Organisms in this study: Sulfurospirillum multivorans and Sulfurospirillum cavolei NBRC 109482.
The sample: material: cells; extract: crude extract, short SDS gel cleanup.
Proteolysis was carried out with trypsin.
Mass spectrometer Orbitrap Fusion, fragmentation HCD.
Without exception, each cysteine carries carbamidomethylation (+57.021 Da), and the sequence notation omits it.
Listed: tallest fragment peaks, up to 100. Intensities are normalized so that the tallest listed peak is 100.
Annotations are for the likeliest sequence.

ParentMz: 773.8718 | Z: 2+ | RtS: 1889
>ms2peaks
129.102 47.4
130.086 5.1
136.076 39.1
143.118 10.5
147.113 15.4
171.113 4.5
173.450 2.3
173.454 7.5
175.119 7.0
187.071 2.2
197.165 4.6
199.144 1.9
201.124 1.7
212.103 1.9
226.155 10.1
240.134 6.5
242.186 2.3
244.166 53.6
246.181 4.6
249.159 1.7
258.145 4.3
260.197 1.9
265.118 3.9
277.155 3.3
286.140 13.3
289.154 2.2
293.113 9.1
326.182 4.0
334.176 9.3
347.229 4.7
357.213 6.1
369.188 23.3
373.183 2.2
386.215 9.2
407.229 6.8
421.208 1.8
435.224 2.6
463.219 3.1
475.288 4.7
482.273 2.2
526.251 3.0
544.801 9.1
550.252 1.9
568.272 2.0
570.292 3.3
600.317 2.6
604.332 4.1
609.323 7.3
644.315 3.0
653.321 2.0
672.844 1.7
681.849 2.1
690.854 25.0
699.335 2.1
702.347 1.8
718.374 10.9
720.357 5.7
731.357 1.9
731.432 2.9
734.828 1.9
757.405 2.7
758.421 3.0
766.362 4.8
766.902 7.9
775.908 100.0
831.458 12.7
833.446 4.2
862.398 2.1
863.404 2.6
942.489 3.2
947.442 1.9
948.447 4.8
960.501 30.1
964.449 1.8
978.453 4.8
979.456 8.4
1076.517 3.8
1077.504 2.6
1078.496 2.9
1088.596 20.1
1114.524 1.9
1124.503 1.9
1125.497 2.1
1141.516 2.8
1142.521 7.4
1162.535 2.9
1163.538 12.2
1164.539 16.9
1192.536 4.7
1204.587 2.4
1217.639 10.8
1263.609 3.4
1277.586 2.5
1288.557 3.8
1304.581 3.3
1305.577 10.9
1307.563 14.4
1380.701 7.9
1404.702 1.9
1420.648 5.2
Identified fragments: 175.119: y1 | 187.071: b2 | 258.145: a3 | 286.140: b3 | 947.442: y8 | 1162.535: y10
Hits:
- ADVVSQDETEQGIR (90%)
Theoretical neutral mass: 1545.7271 Da; Precursor error: +1.3 ppm; Cleavages seen: 5 of 13; Protein: 3-dehydroquinate synthase (aroB, A0AA86ANE4); Position in protein: 215-228; Measured neutral mass: 1545.729 Da; Stretches of unproven order: A1-D2, S5-Q6, D7-I13